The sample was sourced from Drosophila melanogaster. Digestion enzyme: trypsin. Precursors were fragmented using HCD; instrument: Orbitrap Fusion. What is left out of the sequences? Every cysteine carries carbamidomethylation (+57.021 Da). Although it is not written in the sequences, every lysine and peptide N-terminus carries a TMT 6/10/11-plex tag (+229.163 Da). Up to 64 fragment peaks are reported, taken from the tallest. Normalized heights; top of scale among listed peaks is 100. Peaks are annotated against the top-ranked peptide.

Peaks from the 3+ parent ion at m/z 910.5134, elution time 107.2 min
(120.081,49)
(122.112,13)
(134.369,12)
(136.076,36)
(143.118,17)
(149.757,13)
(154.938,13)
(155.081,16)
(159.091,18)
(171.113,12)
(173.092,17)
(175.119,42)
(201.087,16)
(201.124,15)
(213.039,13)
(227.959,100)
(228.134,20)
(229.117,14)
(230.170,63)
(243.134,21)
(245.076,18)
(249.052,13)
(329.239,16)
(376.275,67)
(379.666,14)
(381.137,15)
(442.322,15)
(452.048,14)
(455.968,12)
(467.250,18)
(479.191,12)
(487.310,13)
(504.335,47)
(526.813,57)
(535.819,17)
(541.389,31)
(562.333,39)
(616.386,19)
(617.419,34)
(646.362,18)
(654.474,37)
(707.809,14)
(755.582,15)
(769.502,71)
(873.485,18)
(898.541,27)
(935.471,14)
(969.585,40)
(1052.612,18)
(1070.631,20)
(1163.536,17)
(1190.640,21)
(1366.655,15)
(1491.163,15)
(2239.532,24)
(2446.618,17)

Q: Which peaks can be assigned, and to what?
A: {"y1 +K": 376.275, "y2 +Q": 504.335, "y3 +I": 617.419, "y8": 1190.640, "b1 +V": 329.239, "b2 +L": 442.322, "b3 +V": 541.389, "b4 +L": 654.474, "b5 +D": 769.502, "b6 +E": 898.541, "b7 +A": 969.585, "b8 +T": 1070.631, "y2-NH3": 487.310, "b8-H2O": 1052.612, "cleaved tag": 230.170}

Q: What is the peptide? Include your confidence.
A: VLVLDEATAAVDLETDDLIQK, probability 0.99

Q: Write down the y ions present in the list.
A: y1, y2, y3 and y8.

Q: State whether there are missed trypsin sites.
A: There are none.

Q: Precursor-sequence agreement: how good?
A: Compared with the calculated m/z (910.5123), the error amounts to +1.2 ppm.

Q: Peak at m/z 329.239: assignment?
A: m/z 329.239 is labelled b1, which refers to the first residue (V), charge 1+.